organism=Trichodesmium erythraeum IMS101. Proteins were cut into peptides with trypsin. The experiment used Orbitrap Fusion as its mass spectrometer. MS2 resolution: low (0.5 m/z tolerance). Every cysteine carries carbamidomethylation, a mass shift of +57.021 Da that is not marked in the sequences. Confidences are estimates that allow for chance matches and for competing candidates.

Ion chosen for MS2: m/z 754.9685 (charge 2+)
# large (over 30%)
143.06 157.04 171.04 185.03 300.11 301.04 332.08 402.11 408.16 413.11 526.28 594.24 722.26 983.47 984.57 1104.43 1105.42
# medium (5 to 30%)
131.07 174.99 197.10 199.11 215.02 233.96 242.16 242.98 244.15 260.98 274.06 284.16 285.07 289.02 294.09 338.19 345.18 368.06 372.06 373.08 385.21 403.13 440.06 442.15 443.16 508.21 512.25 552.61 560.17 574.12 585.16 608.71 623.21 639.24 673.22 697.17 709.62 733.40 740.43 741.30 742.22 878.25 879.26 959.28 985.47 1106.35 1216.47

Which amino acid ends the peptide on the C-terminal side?
Lysine, K.

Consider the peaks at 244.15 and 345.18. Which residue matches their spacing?
A difference of 101.03 is observed; it matches threonine (T), residue mass 101.05.

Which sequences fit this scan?
GLELLPLITTITPK
ID confidence: 0.99

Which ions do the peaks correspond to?
983.47: y9; 300.11: b3; 413.11: b4; 171.04: b2; 143.06: a2; 526.28: b5; 345.18: y3; 385.21: a4; 623.21: b6; 508.21: b5-H2O; 244.15: y2